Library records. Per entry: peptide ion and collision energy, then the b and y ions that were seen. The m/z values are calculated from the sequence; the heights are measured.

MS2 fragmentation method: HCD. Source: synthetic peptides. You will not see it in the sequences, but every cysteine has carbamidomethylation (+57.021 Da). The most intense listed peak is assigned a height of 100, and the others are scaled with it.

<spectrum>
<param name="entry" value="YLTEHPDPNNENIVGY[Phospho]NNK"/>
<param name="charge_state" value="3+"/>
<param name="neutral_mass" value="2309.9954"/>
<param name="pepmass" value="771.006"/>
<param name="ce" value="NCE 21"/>
<Mz>774.318 769.350 675.250 712.807 655.786 818.884 1017.931 1001.445 887.402 728.317 387.663 277.155 856.384 834.357 1067.479 1310.565 444.205 591.265 618.228 147.113 565.748 622.769 644.304</Mz>
<I>100 99 65 59 25 24 18 16 13 11 9 6 6 5 5 5 3 3 3 2 2 2 2</I>
<ann>"y6" "b13 2+" "y5" "b12 2+" "b11 2+" "b14 2+" "y17 2+" "y8" "y7" "y12 2+" "y6 2+" "b2" "b7" "y14 2+" "b9" "b11" "y7 2+" "b10 2+" "y4" "y1" "y9 2+" "y10 2+" "b5"</ann>
</spectrum>

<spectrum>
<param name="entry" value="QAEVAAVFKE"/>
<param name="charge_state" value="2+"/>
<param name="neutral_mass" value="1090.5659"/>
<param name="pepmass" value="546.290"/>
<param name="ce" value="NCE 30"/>
<Mz>664.366 423.224 276.155 593.329 892.477 522.292 763.435 200.103 329.146 963.515 472.764 148.060 382.221 570.288</Mz>
<I>100 79 66 59 53 39 34 32 26 13 10 9 7 6</I>
<ann>"y6" "y3" "y2" "y5" "y8" "y4" "y7" "b2" "b3" "y9" "b9 2+" "y1" "y7 2+" "b6"</ann>
</spectrum>

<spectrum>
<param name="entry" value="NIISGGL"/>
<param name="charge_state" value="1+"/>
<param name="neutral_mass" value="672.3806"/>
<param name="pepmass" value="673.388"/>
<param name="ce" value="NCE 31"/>
<Mz>228.134 333.177 341.218 428.250 446.261 189.123 246.145 542.293 132.102</Mz>
<I>100 17 17 12 9 8 7 3 2</I>
<ann>"b2" "y4" "b3" "b4" "y5" "y2" "y3" "b6" "y1"</ann>
</spectrum>

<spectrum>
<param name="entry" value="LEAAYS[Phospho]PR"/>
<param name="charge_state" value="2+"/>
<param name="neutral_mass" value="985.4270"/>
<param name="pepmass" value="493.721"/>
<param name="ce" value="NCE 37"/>
<Mz>272.172 243.134 175.119 744.308 314.171 673.271 439.170</Mz>
<I>100 66 44 14 12 8 6</I>
<ann>"y2" "b2" "y1" "y6" "b3" "y5" "y3"</ann>
</spectrum>

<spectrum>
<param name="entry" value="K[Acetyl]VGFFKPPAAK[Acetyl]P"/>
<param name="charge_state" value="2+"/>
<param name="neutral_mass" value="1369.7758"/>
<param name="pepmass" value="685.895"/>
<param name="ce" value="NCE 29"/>
<Mz>1101.609 622.356 116.071 1085.614 270.181 1255.720 327.203 628.364 286.176 897.519 749.434 474.271 621.340 750.451 1044.588 525.303 846.487</Mz>
<I>100 68 60 56 55 49 36 31 30 22 20 16 16 16 9 6 6</I>
<ann>"y10" "y6" "y1" "b10" "b2" "b11" "b3" "b11 2+" "y2" "y8" "b6" "b4" "b5" "y7" "y9" "y5" "b7"</ann>
</spectrum>

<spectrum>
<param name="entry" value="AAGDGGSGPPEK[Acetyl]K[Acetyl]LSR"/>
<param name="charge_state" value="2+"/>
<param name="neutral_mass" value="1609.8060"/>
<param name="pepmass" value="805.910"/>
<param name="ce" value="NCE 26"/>
<Mz>1038.594 1095.616 519.801 734.873 941.541 1182.648 262.151 545.341 375.235 548.311 648.849 715.446 573.226 1239.669 516.205 1296.691 315.130 770.392 175.119 591.828 143.081 429.173 372.151 620.338 706.362 844.489 1066.480 1236.585 1349.670 200.103 670.279 896.374 1468.739 1411.718</Mz>
<I>100 81 62 35 31 29 26 22 21 18 17 17 15 15 14 14 11 11 9 8 7 7 6 6 5 5 5 5 5 4 3 3 3 2</I>
<ann>"y8" "y9" "y8 2+" "y14 2+" "y7" "y10" "y2" "y4" "y3" "y9 2+" "y12 2+" "y5" "b8" "y11" "b7" "y12" "b4" "y15 2+" "y1" "y10 2+" "b2" "b6" "b5" "y11 2+" "y13 2+" "y6" "b12" "b13" "b14" "b3" "b9" "b11" "y14" "y13"</ann>
</spectrum>

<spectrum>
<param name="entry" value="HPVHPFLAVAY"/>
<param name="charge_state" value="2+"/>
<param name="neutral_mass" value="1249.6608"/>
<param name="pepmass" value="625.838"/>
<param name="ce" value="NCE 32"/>
<Mz>450.248 414.729 358.187 182.081 899.489 471.246 253.118 499.782 998.557 235.119 715.367 828.452 334.187 1069.594 284.653 535.301</Mz>
<I>100 72 36 24 24 17 16 8 8 5 5 5 4 4 2 2</I>
<ann>"b8 2+" "b7 2+" "b6 2+" "y1" "b8" "b4" "y2" "b9 2+" "b9" "b2" "b6" "b7" "b3" "b10" "b5 2+" "b10 2+"</ann>
</spectrum>

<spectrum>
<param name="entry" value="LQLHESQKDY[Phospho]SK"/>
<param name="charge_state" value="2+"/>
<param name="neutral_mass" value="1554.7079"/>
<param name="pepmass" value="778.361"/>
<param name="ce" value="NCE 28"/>
<Mz>657.790 601.248 242.150 1064.430 1201.489 935.387 477.174 1314.573 621.336 1079.548 492.293 592.201 705.308 355.234 836.426 1322.578 234.145 720.296 147.113 721.819 964.521 661.792</Mz>
<I>100 61 59 49 49 44 39 35 34 31 26 23 23 20 10 9 8 8 7 7 7 6</I>
<ann>"y10 2+" "y9 2+" "b2" "y8" "y9" "y7" "y3" "y10" "b5" "b9" "b4" "y4" "b11 2+" "b3" "b7" "b10" "y2" "y5" "y1" "y11 2+" "b8" "b10 2+"</ann>
</spectrum>